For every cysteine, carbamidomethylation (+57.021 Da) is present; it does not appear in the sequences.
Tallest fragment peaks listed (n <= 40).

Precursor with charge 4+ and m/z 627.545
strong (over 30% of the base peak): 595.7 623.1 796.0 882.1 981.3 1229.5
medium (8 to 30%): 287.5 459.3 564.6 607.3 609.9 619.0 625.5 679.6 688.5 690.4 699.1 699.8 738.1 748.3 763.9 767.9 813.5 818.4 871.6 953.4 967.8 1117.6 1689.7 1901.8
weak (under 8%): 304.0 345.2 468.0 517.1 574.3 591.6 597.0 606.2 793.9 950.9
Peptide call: AGHFGHCDVFTFVDVEDGEIKK - very high
Molecular formula: C112H163N29O35S | Theoretical neutral mass: 2506.1587 Da | Explained intensity: 65% | Bond coverage: 14 of 21 | Precursor neutral mass: 2506.151 Da
Peaks accounted for: [(287.5, "y_5 2+"), (304.0, "b_6 2+"), (345.2, "y_6 2+"), (459.3, "y_8 2+"), (564.6, "b_10 2+"), (574.3, "y_5"), (606.2, "b_11-H2O 2+"), (607.3, "b_6"), (623.1, "prec-H2O 4+"), (688.5, "b_12 2+"), (690.4, "y_12 2+"), (699.1, "y_18 3+"), (738.1, "b_13 2+"), (748.3, "y_19 3+"), (763.9, "y_13 2+"), (793.9, "y_20 3+"), (796.0, "b_14 2+"), (813.5, "y_14 2+"), (818.4, "y_7"), (882.1, "b_8"), (950.9, "y_16 2+"), (953.4, "a_9"), (967.8, "b_17 2+"), (981.3, "b_9"), (1229.5, "b_11"), (1689.7, "b_15")]

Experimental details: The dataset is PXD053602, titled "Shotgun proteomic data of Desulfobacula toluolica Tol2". Organism of origin: Desulfobacula toluolica Tol2. Sample details: strain: Tol2; material: cells. For digestion, trypsin was used. Acquired on Bruker Daltonics amaZon series. Low-resolution MS/MS; allow 0.5 m/z on fragment masses.